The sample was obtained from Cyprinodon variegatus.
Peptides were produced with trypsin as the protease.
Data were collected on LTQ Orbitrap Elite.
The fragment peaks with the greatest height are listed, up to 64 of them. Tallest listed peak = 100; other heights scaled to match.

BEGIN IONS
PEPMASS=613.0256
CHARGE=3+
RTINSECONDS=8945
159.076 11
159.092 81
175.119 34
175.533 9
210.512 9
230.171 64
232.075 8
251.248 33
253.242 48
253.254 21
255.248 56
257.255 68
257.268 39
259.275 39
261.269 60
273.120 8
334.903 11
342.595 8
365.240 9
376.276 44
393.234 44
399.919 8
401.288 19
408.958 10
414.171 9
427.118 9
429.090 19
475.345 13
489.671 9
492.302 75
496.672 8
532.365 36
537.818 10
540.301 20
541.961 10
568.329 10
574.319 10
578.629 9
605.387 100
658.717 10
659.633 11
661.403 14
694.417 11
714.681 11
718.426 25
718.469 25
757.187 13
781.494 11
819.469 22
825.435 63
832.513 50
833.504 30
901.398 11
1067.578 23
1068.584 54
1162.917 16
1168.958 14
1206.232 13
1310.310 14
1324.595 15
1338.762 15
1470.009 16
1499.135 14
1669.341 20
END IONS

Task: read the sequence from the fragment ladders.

The neutral mass is 1836.055 Da for the 3+ precursor at m/z 613.0256.

For the y series, read from the C-terminus and start from water plus a proton (19.018):
y1 376.276: +357.258 = K(+229.16)
y2 475.345: +99.069 = V
y3 532.365: +57.020 = G
y4 661.403: +129.038 = E
y5 718.426: +57.023 = G
MH+ exceeds the last y ion by 1118.64, corresponding to an unresolved gap

b ladder (N-terminus first), start = proton (1.007):
b1 393.234: +392.227 = Y with the terminal +229.16
b2 492.302: +99.068 = V
b3 605.387: +113.085 = L/I
b4 718.469: +113.082 = L/I
b5 832.513: +114.044 = N

Given the precursor mass, the b ion at 832.513 and the y ion at 718.426 break bonds that are 287.13 apart: maybe M + R, or T + W; order not shown

So far the sequence reads (+229.16)-YVLLN<gap 287.13>GEGVK(+229.16), with masses in place of the unread parts. Leu and Ile weigh the same, so both are written L.

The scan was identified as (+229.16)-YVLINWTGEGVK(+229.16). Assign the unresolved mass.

WT accounts for the 287.13 gap (calc. 287.127).
Its calculated mass is 1836.055 Da, and the precursor gives 1836.055.

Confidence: 99%
Peak annotations: W immonium = 159.092; whole tag = 230.171; a1 = 365.240; y1 = 376.276; b1 = 393.234; y2 = 475.345; b2 = 492.302; y3 = 532.365; b3 = 605.387; y4 = 661.403; y5 = 718.426; b4 = 718.469; b5 = 832.513